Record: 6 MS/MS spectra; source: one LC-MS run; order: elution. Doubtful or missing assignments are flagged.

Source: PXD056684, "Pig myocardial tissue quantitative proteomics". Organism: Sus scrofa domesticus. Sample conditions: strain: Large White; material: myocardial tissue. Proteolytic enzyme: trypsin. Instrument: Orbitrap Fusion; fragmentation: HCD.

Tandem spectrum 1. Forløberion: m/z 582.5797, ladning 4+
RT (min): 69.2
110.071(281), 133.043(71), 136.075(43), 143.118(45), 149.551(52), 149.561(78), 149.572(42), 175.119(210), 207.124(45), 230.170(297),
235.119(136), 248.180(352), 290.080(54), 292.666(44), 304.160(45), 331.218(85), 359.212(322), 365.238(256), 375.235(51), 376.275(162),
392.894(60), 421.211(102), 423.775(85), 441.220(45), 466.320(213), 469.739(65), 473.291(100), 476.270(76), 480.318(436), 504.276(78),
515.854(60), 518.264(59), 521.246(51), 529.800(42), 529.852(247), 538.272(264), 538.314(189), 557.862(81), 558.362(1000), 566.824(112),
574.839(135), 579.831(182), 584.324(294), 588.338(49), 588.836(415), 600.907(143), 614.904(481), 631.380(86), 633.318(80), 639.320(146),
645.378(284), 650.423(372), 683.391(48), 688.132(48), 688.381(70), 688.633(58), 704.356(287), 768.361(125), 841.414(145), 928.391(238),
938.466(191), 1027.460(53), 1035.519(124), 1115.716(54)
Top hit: [TMT6plex]-K[TMT6plex]TTGLVGLAVC[Carbamidomethyl]ETPHER with an M+1 precursor
Certainty: 99%
Backbone bonds with an ion: 13 of 16
Explained peaks:
110.071(281) Imm-H, 133.043(71) Imm-C(cam), 136.075(43) ?, 143.118(45) ?, 149.551(52) ?, 149.561(78) ?, 149.572(42) ?, 175.119(210) y1, 207.124(45) internal-PH-CO, 230.170(297) cleaved tag,
235.119(136) internal-PH, 248.180(352) ?, 290.080(54) internal-C[Carbamidomethyl]E, 292.666(44) ?, 304.160(45) y2, 331.218(85) ?, 359.212(322) ?, 365.238(256) ?, 375.235(51) ?, 376.275(162) ?,
392.894(60) ?, 421.211(102) ?, 423.775(85) b4^2, 441.220(45) y3, 466.320(213) ?, 469.739(65) ?, 473.291(100) ?, 476.270(76) ?, 480.318(436) b5^2, 504.276(78) ?,
515.854(60) ?, 518.264(59) ?, 521.246(51) y4-NH3, 529.800(42) ?, 529.852(247) b6^2, 538.272(264) y4, 538.314(189) ?, 557.862(81) ?, 558.362(1000) b7^2, 566.824(112) ?,
574.839(135) ?, 579.831(182) ?, 584.324(294) ?, 588.338(49) ?, 588.836(415) ?, 600.907(143) ?, 614.904(481) b8^2, 631.380(86) ?, 633.318(80) ?, 639.320(146) y5,
645.378(284) ?, 650.423(372) b9^2, 683.391(48) ?, 688.132(48) ?, 688.381(70) ?, 688.633(58) ?, 704.356(287) ?, 768.361(125) y6, 841.414(145) ?, 928.391(238) y7,
938.466(191) ?, 1027.460(53) y8, 1035.519(124) ?, 1115.716(54) b7

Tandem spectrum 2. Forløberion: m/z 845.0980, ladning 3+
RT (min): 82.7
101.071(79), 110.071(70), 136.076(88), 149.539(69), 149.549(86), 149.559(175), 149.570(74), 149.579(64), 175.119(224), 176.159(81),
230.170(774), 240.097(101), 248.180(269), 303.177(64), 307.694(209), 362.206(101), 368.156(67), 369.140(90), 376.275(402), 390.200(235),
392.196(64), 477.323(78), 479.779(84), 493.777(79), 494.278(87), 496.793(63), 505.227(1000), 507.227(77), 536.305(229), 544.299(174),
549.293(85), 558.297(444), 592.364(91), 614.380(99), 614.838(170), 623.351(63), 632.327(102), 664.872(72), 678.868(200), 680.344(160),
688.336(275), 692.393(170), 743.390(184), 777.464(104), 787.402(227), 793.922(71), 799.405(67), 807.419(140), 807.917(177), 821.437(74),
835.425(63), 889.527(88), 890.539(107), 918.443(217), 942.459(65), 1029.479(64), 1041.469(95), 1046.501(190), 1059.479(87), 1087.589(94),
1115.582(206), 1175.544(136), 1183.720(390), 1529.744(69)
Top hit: [TMT6plex]-RLDVEGSELQEQMVEQQQR with an M+2 precursor
Certainty: 99%
Backbone bonds with an ion: 11 of 18
Explained peaks:
101.071(79) Imm-Q, 110.071(70) ?, 136.076(88) ?, 149.539(69) ?, 149.549(86) ?, 149.559(175) ?, 149.570(74) ?, 149.579(64) ?, 175.119(224) y1, 176.159(81) ?,
230.170(774) cleaved tag, 240.097(101) ?, 248.180(269) ?, 303.177(64) y2, 307.694(209) b3^2, 362.206(101) ?, 368.156(67) ?, 369.140(90) ?, 376.275(402) ?, 390.200(235) ?,
392.196(64) ?, 477.323(78) ?, 479.779(84) ?, 493.777(79) b7^2, 494.278(87) b7^2 iso1, 496.793(63) ?, 505.227(1000) ?, 507.227(77) ?, 536.305(229) ?, 544.299(174) ?,
549.293(85) b8-H2O^2, 558.297(444) b8^2, 592.364(91) ?, 614.380(99) b3, 614.838(170) b9^2, 623.351(63) ?, 632.327(102) ?, 664.872(72) ?, 678.868(200) b10^2, 680.344(160) ?,
688.336(275) y5, 692.393(170) ?, 743.390(184) b11^2, 777.464(104) ?, 787.402(227) y6, 793.922(71) ?, 799.405(67) ?, 807.419(140) b12^2, 807.917(177) b12^2 iso1, 821.437(74) ?,
835.425(63) ?, 889.527(88) ?, 890.539(107) ?, 918.443(217) y7, 942.459(65) ?, 1029.479(64) y8-NH3, 1041.469(95) ?, 1046.501(190) y8, 1059.479(87) ?, 1087.589(94) a8,
1115.582(206) b8, 1175.544(136) y9, 1183.720(390) ?, 1529.744(69) ?

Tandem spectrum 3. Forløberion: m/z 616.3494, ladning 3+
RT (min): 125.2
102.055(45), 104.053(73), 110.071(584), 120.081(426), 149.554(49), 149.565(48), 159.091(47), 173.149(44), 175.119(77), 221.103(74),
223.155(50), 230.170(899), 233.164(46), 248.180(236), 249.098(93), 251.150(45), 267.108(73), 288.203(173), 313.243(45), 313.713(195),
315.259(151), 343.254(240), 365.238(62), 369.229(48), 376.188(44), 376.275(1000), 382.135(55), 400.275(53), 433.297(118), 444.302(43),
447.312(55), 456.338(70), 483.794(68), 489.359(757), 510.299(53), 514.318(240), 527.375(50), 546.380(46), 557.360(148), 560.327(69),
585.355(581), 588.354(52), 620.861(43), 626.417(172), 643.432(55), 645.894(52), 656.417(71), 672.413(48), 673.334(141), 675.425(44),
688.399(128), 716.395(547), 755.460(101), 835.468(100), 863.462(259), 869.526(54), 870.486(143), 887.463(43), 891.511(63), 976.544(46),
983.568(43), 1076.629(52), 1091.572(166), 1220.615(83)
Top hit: [TMT6plex]-LGNAMFIDEHLK[TMT6plex] with an M+1 precursor
Certainty: 99%
Backbone bonds with an ion: 11 of 11
Explained peaks:
102.055(45) Imm-E, 104.053(73) Imm-M, 110.071(584) Imm-H, 120.081(426) Imm-F, 149.554(49) ?, 149.565(48) ?, 159.091(47) ?, 173.149(44) ?, 175.119(77) ?, 221.103(74) ?,
223.155(50) internal-HL-CO, 230.170(899) cleaved tag, 233.164(46) ?, 248.180(236) ?, 249.098(93) internal-EH-H2O, 251.150(45) internal-HL, 267.108(73) internal-EH, 288.203(173) ?, 313.243(45) ?, 313.713(195) y3^2,
315.259(151) a1, 343.254(240) b1, 365.238(62) ?, 369.229(48) y4-H2O^2, 376.188(44) internal-FID, 376.275(1000) y1, 382.135(55) internal-DEH, 400.275(53) b2, 433.297(118) ?, 444.302(43) ?,
447.312(55) ?, 456.338(70) ?, 483.794(68) ?, 489.359(757) y2, 510.299(53) ?, 514.318(240) b3, 527.375(50) ?, 546.380(46) ?, 557.360(148) a4, 560.327(69) ?,
585.355(581) b4, 588.354(52) ?, 620.861(43) ?, 626.417(172) y3, 643.432(55) ?, 645.894(52) ?, 656.417(71) ?, 672.413(48) ?, 673.334(141) ?, 675.425(44) ?,
688.399(128) a5, 716.395(547) b5, 755.460(101) y4, 835.468(100) a6, 863.462(259) b6, 869.526(54) ?, 870.486(143) y5, 887.463(43) ?, 891.511(63) ?, 976.544(46) b7,
983.568(43) y6, 1076.629(52) ?, 1091.572(166) b8, 1220.615(83) b9

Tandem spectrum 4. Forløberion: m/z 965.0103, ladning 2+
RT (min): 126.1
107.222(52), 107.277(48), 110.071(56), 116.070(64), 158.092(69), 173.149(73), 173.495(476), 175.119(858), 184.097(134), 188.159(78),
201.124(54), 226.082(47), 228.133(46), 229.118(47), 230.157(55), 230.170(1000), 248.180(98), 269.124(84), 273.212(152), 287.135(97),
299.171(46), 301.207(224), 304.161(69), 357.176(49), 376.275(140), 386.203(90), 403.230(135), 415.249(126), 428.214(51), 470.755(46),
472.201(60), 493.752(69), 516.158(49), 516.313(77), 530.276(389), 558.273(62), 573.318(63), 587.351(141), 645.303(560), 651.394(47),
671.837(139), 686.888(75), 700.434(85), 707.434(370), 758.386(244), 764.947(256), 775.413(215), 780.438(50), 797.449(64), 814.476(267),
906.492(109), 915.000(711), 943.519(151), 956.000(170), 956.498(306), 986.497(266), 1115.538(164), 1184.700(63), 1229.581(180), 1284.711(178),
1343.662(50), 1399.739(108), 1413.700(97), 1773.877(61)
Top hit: [TMT6plex]-ANDDLK[Succinyl]ENIAIVER
Certainty: 90%
Precursor error: +0.3 ppm
Backbone bonds with an ion: 13 of 13
Explained peaks:
107.222(52) ?, 107.277(48) ?, 110.071(56) ?, 116.070(64) ?, 158.092(69) y1-NH3, 173.149(73) ?, 173.495(476) ?, 175.119(858) y1, 184.097(134) ?, 188.159(78) ?,
201.124(54) internal-DL-CO, 226.082(47) ?, 228.133(46) internal-NI, 229.118(47) internal-DL, 230.157(55) ?, 230.170(1000) cleaved tag, 248.180(98) ?, 269.124(84) ?, 273.212(152) a1, 287.135(97) y2-NH3,
299.171(46) internal-NIA, 301.207(224) b1, 304.161(69) y2, 357.176(49) internal-ENI, 376.275(140) ?, 386.203(90) y3-NH3, 403.230(135) y3, 415.249(126) b2, 428.214(51) internal-ENIA, 470.755(46) ?,
472.201(60) internal-K[Succinyl]EN, 493.752(69) ?, 516.158(49) ?, 516.313(77) y4, 530.276(389) b3, 558.273(62) b7^2, 573.318(63) ?, 587.351(141) y5, 645.303(560) b4, 651.394(47) ?,
671.837(139) b9^2, 686.888(75) ?, 700.434(85) y6, 707.434(370) ?, 758.386(244) b5, 764.947(256) ?, 775.413(215) ?, 780.438(50) ?, 797.449(64) y7-NH3, 814.476(267) y7,
906.492(109) ?, 915.000(711) ?, 943.519(151) y8, 956.000(170) precursor-H2O^2, 956.498(306) precursor-NH3^2, 986.497(266) b6, 1115.538(164) b7, 1184.700(63) ?, 1229.581(180) b8, 1284.711(178) y10,
1343.662(50) ?, 1399.739(108) y11, 1413.700(97) b10, 1773.877(61) ?

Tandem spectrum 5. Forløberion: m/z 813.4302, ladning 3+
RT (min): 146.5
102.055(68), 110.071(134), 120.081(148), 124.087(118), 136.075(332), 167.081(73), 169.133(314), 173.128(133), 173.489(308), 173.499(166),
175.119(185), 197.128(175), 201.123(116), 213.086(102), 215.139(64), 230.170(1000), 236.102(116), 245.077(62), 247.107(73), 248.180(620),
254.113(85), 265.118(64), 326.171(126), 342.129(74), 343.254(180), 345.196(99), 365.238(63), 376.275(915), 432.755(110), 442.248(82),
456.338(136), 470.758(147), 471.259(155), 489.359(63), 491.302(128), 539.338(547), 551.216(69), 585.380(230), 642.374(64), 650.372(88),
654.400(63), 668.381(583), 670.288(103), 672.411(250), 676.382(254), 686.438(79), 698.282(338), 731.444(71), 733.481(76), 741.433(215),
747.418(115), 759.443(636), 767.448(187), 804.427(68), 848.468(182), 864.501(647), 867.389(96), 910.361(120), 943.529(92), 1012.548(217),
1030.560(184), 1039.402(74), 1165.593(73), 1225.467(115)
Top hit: [TMT6plex]-ILESSPSSLEGDEPVEYK[TMT6plex] with an M+1 precursor
Certainty: 99%
Backbone bonds with an ion: 13 of 17
Explained peaks:
102.055(68) Imm-E, 110.071(134) ?, 120.081(148) ?, 124.087(118) ?, 136.075(332) Imm-Y, 167.081(73) ?, 169.133(314) internal-PV-CO, 173.128(133) internal-SL-CO, 173.489(308) ?, 173.499(166) ?,
175.119(185) ?, 197.128(175) internal-PV, 201.123(116) internal-SL, 213.086(102) ?, 215.139(64) ?, 230.170(1000) cleaved tag, 236.102(116) ?, 245.077(62) internal-DE, 247.107(73) ?, 248.180(620) ?,
254.113(85) ?, 265.118(64) ?, 326.171(126) internal-EPV, 342.129(74) internal-DEP, 343.254(180) b1, 345.196(99) ?, 365.238(63) ?, 376.275(915) y1, 432.755(110) y5^2, 442.248(82) ?,
456.338(136) b2, 470.758(147) ?, 471.259(155) ?, 489.359(63) ?, 491.302(128) ?, 539.338(547) y2, 551.216(69) ?, 585.380(230) b3, 642.374(64) ?, 650.372(88) y3-H2O,
654.400(63) b4-H2O, 668.381(583) y3, 670.288(103) ?, 672.411(250) b4, 676.382(254) ?, 686.438(79) ?, 698.282(338) ?, 731.444(71) a5, 733.481(76) ?, 741.433(215) b5-H2O,
747.418(115) ?, 759.443(636) b5, 767.448(187) y4, 804.427(68) ?, 848.468(182) ?, 864.501(647) y5, 867.389(96) ?, 910.361(120) ?, 943.529(92) b7, 1012.548(217) b8-H2O,
1030.560(184) b8, 1039.402(74) ?, 1165.593(73) y8, 1225.467(115) ?

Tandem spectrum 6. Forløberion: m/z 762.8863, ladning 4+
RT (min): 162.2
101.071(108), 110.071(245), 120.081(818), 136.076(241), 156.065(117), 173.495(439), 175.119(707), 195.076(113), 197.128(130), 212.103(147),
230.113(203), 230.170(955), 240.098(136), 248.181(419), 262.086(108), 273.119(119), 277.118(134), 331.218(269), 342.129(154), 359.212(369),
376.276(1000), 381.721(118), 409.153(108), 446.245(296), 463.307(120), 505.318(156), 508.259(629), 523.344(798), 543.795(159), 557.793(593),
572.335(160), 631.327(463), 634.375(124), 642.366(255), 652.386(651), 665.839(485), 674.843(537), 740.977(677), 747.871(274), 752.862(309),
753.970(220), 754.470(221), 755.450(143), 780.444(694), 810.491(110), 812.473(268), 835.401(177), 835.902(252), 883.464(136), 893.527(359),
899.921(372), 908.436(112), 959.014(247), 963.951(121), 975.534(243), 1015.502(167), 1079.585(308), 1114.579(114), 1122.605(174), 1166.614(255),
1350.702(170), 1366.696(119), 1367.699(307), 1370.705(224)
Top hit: [TMT6plex]-RAAAEGSSN[Ammonia-loss]VFSM[Oxidation]FDQTQIQEFK[TMT6plex]
Certainty: 25%
Alternative assignments: [TMT6plex]-RAAAEGSSNVFSM[Oxidation]FDQ[Ammonia-loss]TQIQEFK[TMT6plex] (5%)
The doubt is over which residue is modified.
Explained peaks for the leading candidate:
101.071(108) Imm-Q, 110.071(245) ?, 120.081(818) Imm-F, 136.076(241) ?, 156.065(117) ?, 173.495(439) ?, 175.119(707) ?, 195.076(113) ?, 197.128(130) ?, 212.103(147) ?,
230.113(203) ?, 230.170(955) cleaved tag, 240.098(136) ?, 248.181(419) ?, 262.086(108) ?, 273.119(119) ?, 277.118(134) ?, 331.218(269) ?, 342.129(154) ?, 359.212(369) ?,
376.276(1000) y1, 381.721(118) y4-H2O^2, 409.153(108) ?, 446.245(296) ?, 463.307(120) ?, 505.318(156) ?, 508.259(629) ?, 523.344(798) y2, 543.795(159) ?, 557.793(593) ?,
572.335(160) ?, 631.327(463) ?, 634.375(124) y3-H2O, 642.366(255) ?, 652.386(651) y3, 665.839(485) ?, 674.843(537) y9-NH3^2, 740.977(677) ?, 747.871(274) ?, 752.862(309) ?,
753.970(220) ?, 754.470(221) ?, 755.450(143) ?, 780.444(694) y4, 810.491(110) ?, 812.473(268) ?, 835.401(177) ?, 835.902(252) ?, 883.464(136) ?, 893.527(359) y5,
899.921(372) b15^2, 908.436(112) ?, 959.014(247) ?, 963.951(121) b16^2, 975.534(243) ?, 1015.502(167) ?, 1079.585(308) ?, 1114.579(114) ?, 1122.605(174) ?, 1166.614(255) ?,
1350.702(170) ?, 1366.696(119) ?, 1367.699(307) ?, 1370.705(224) ?